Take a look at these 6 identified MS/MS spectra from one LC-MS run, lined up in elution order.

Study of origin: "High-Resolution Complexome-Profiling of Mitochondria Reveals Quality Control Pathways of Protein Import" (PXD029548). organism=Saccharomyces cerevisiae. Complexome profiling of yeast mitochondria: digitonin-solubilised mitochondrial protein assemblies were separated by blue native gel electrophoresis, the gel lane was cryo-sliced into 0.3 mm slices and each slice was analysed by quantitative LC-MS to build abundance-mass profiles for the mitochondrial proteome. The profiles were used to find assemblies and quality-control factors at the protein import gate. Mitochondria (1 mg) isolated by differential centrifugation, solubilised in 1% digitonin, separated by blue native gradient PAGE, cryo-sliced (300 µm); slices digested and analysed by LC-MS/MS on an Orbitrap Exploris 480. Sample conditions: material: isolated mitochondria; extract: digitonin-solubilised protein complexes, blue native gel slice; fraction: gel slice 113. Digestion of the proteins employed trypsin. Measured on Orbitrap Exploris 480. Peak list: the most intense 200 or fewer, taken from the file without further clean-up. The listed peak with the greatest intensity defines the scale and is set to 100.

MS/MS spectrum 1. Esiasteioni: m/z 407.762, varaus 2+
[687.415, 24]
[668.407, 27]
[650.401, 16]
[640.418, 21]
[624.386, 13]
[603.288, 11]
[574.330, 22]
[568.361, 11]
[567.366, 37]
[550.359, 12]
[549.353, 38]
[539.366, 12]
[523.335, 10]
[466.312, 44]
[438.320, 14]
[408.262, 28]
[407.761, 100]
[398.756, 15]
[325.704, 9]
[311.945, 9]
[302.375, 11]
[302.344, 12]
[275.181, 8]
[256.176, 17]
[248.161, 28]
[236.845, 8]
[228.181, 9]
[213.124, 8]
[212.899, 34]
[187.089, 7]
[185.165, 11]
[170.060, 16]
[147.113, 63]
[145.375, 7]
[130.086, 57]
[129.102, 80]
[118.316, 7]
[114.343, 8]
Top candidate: RVPLTTK, probability 95%
Molecular formula: C36H67N11O10; Share of listed intensity explained: 74%; Source protein: Large ribosomal subunit protein mL41 (MRPL27, P36526); Stretches of unproven order: R1-V2, P3-L4
Assigned peaks: p++ = 407.761, y1-H2O+ = 129.102, y1+ = 147.113, y1-NH3+ = 130.086, b4+ = 466.312, b5-H2O+ = 549.353, b5+ = 567.366, y2+ = 248.161, p++ 13C = 408.262, b6+ = 668.407, a6+ = 640.418, b2+ = 256.176, b6-H2O+ = 650.401, p-H2O++ = 398.756, a4+ = 438.320, a5+ = 539.366, b5-H2O+ 13C = 550.359, a2+ = 228.181, b6-H2O++ = 325.704, b5-H2O++ = 275.181

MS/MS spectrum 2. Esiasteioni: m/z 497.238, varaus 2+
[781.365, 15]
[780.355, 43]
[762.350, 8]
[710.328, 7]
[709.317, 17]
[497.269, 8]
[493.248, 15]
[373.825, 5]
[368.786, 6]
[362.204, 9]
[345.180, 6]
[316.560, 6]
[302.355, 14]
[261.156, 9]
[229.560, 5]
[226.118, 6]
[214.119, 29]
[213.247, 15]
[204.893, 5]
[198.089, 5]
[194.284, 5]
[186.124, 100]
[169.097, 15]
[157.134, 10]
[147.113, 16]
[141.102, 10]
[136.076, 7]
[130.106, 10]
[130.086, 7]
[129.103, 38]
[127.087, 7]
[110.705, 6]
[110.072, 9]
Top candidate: NVASEMNTK, probability 99%
Molecular formula: C39H68N12O16S; Share of listed intensity explained: 66%; Source protein: Succinate dehydrogenase [ubiquinone] cytochrome b subunit, mitochondrial (SDH3, P33421); Stretches of unproven order: N1-V2, S4-E5, N7-T8
Assigned peaks: a2+ = 186.124, y7+ = 780.355, y1-H2O+ = 129.103, b2+ = 214.119, y6+ = 709.317, y1+ = 147.113, y7+ 13C = 781.365, y4+ = 493.248, y1-H2O+ 13C = 130.106, y3+ = 362.204, y7-H2O+ = 762.350, y1-NH3+ = 130.086, y3-NH3+ = 345.180

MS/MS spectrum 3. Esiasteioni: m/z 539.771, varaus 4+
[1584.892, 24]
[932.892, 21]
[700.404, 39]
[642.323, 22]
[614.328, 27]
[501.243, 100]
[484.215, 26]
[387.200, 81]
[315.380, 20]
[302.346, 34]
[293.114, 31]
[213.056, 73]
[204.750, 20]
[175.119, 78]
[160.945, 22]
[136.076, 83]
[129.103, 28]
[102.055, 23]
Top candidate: KKGNVTYYEAEATSINPDR, probability 90%
Molecular formula: C93H146N26O33; Share of listed intensity explained: 66%; Source protein: Rotenone-insensitive NADH-ubiquinone oxidoreductase, mitochondrial (NDI1, P32340); Stretches of unproven order: G3-E11, A12-S14, P17-D18
Assigned peaks: y4+ = 501.243, imm(Y) = 136.076, y3+ = 387.200, y1+ = 175.119, internal YE = 293.114, b2++ = 129.103, y5+ = 614.328, y4-NH3+ = 484.215, imm(E) = 102.055, b11++ = 642.323

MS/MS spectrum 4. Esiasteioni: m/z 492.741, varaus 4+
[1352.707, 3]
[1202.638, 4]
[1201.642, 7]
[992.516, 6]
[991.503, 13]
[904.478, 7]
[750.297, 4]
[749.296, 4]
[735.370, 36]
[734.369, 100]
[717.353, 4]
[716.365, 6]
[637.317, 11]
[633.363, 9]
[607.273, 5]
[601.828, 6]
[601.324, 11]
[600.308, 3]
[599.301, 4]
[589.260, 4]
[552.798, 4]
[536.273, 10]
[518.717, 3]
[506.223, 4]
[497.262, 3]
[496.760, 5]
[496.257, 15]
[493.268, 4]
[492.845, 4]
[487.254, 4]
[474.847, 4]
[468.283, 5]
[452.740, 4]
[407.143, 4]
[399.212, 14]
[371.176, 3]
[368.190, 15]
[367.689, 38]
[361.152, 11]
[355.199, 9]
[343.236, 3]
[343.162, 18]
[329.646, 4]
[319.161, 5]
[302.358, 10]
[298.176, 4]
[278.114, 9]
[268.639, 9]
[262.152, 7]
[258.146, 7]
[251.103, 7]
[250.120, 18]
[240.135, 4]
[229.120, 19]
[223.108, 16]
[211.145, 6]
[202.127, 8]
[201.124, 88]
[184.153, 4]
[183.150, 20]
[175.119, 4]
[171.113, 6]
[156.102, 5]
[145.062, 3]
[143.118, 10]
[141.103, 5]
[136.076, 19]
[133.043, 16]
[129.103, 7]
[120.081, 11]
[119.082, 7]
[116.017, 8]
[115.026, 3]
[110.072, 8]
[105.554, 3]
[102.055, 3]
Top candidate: DINYTC[Carbamidomethyl]PLSGIPTHHSR, probability 99%
Molecular formula: C84H130N26O27S; Share of listed intensity explained: 81%; Source protein: Protein MSS51, mitochondrial (MSS51, P32335); Stretches of unproven order: D1-I2, G10-I11
Assigned peaks: y6+ = 734.369, a2+ = 201.124, y6++ = 367.689, y6+ 13C = 735.370, internal PL-CO = 183.150, imm(Y) = 136.076, b2+ = 229.120, internal NY-CO = 250.120, b3+ = 343.162, imm(C(cam)) = 133.043, y6++ 13C = 368.190, y9++ = 496.257, y3+ = 399.212, y9+ = 991.503, y5+ = 637.317, y11++ = 601.324, y4+ = 536.273, internal GI-CO = 143.118, y4++ = 268.639, internal PLSG = 355.199, internal NY = 278.114, imm(H) = 110.072, a2+ 13C = 202.127, y11+ = 1201.642, internal LSG = 258.146, y8+ = 904.478, y2+ = 262.152, y6-H2O+ = 716.365, internal PL = 211.145, internal GI = 171.113, y11++ 13C = 601.828, y9++ 13C = 496.760, internal PLSGI = 468.283, y5++ = 319.161, b5+ = 607.273, internal LSG-H2O = 240.135, y10++ = 552.798, b6-H2O+ = 749.296, y9-H2O++ = 487.254, internal PLS = 298.176, y8++ = 452.740, b4+ = 506.223, y6-NH3+ = 717.353, y1+ = 175.119, y11+ 13C = 1202.638, b6-H2O+ 13C = 750.297, internal PL-CO 13C = 184.153, b5-H2O+ = 589.260, internal C[Carbamidomethyl]PL = 371.176, y9++ 13C2 = 497.262, internal SG = 145.062

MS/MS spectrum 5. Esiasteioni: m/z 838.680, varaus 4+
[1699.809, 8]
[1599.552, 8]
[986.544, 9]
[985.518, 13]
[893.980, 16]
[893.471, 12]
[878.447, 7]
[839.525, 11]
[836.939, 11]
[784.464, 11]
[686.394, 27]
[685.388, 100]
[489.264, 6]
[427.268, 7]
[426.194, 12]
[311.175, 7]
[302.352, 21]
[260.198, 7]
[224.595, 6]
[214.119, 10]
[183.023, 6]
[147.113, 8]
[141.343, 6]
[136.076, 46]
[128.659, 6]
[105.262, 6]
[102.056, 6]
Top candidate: LGSEYKPNKDELNALLTTSEYSNVPVNDIK, probability 90%
Molecular formula: C147H235N37O52; Share of listed intensity explained: 69%; Source protein: Small ribosomal subunit protein mS35 (RSM24, Q03976); Stretches of unproven order: L1-L15, T17-Y21, S22-N23, P25-V26, N27-D28
Assigned peaks: y6+ = 685.388, imm(Y) = 136.076, y6+ 13C = 686.394, b16++ 13C = 893.980, y9+ = 985.518, b16++ = 893.471, b15++ = 836.939, y7+ = 784.464, internal NV = 214.119, y1+ = 147.113, y2+ = 260.198, y4+ = 489.264, imm(E) = 102.056

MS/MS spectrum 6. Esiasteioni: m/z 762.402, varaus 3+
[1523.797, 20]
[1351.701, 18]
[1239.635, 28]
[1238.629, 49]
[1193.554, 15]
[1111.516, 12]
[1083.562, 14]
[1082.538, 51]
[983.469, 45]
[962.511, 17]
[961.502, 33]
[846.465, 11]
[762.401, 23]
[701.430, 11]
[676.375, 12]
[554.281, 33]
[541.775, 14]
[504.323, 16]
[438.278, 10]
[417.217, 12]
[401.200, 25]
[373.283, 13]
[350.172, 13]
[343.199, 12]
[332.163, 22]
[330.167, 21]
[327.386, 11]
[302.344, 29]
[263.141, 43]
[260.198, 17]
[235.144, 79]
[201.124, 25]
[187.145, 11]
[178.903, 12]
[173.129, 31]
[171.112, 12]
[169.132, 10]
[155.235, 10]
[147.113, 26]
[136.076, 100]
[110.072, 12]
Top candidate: YVSLEAVATIGVVSNIDHQNR, probability 90%
Molecular formula: C99H161N29O33; Share of listed intensity explained: 68%; Source protein: Large ribosomal subunit protein uL2m (RML2, P32611); Stretches of unproven order: Y1-V2, L4-V7, A8-T9, G11-V12, S14-D17, Q19-R21
Assigned peaks: imm(Y) = 136.076, a2+ = 235.144, y9+ = 1082.538, y11+ = 1238.629, y8+ = 983.469, b2+ = 263.141, y4+ = 554.281, internal SL-CO = 173.129, y11+ 13C = 1239.635, internal SL = 201.124, p+++ = 762.401, b3-H2O+ = 332.163, internal SLE = 330.167, y14+ = 1523.797, y12+ = 1351.701, y9++ = 541.775, b3+ = 350.172, y3+ = 417.217, internal AVAT = 343.199, imm(H) = 110.072, internal AV = 171.112